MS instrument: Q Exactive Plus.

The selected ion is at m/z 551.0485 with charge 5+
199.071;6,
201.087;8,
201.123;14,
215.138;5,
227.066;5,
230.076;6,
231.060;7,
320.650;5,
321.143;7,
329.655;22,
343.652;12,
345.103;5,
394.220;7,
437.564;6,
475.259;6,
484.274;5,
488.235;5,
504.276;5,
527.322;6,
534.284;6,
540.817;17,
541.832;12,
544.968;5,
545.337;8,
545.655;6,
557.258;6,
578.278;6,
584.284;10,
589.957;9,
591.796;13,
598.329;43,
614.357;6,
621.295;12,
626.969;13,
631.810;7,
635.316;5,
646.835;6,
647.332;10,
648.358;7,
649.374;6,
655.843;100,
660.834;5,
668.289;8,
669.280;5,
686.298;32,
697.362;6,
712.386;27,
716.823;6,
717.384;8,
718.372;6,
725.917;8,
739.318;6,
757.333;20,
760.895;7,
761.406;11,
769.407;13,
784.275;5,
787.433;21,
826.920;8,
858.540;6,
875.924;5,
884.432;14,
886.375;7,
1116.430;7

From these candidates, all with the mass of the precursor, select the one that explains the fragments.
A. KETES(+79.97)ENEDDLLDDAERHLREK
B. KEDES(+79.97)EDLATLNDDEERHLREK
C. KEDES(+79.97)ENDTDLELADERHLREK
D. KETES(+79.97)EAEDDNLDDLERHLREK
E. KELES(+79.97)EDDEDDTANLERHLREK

Which one? D, KETES(+79.97)EAEDDNLDDLERHLREK. Matched b and y ions per candidate: 4 for A, 2 for B, 2 for C, 14 for D and 3 for E.

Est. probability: 0.90
Other candidates: KET(+79.97)ESEAEDDNLDDLERHLREK, probability 0.05
Annotated peaks (best match): 655.843: y10++; 598.329: y9++; 686.298: b6-H3PO4; 712.386: y11++; 757.333: b7-H3PO4; 540.817: y8++; 884.432: y14++; 769.407: y12++; 343.652: b6-H3PO4++; 761.406: y12-NH3++ isotope; 647.332: y10-NH3++; 589.957: y14+++; 826.920: y13++; 201.087: internal-EA; 545.337: y4; 231.060: internal-DD; 760.895: y12-NH3++; 1116.430: b10-H3PO4; 886.375: b8-H3PO4; 475.259: y11+++; 646.835: y10-H2O++; 437.564: y10+++; 527.322: y4-H2O; 230.076: internal-DN; 557.258: b5-H3PO4; 484.274: y7++; 345.103: internal-DDN; 875.924: y14-NH3++; 488.235: b4; 784.275: b6